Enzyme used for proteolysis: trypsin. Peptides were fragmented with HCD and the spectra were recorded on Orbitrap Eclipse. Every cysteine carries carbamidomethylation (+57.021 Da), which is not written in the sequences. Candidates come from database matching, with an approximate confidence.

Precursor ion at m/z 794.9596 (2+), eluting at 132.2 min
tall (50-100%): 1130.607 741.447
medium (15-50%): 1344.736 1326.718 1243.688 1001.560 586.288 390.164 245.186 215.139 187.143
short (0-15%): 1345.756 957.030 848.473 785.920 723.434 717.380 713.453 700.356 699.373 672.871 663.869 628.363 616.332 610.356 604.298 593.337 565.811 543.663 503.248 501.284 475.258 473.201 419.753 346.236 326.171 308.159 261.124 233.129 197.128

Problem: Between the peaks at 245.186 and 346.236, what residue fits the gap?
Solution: For a gap of 101.050, the match is threonine (T), with residue mass 101.048.

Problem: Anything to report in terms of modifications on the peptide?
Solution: Nope.

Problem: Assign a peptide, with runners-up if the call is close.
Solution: KGELSIIPYEITLL
How sure: 0.99
Next best: nothing close

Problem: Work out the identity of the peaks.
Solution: IT-28 internal (187.143); IT-18 internal (197.128); IT internal (215.139); PY-28 internal (233.129); y(2) (245.186); PY internal (261.124); y(3) (346.236); PYE internal (390.164); b(8)^2+ (419.753); b(9)^2+ (501.284); IPYE internal (503.248); b(10)^2+ (565.811); PYEIT internal (604.298); b(6)-18 (610.356); b(6) (628.363); b(12)-18^2+ (663.869); b(12)^2+ (672.871); a(7) (713.453); PYEITL internal (717.380); b(7)-18 (723.434); b(7) (741.447); y(7) (848.473); b(9) (1001.560); b(10) (1130.607); b(11) (1243.688); b(12)-18 (1326.718); b(12) (1344.736)

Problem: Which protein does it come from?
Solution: Lysine--tRNA ligase (KARS1, P37879), residues 193 to 206.

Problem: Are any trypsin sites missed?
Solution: 1, on the C-terminal side of K1.

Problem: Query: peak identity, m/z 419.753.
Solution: m/z 419.753 corresponds to b(8)^2+, i.e. the first 8 residues (KGELSIIP), charge 2+.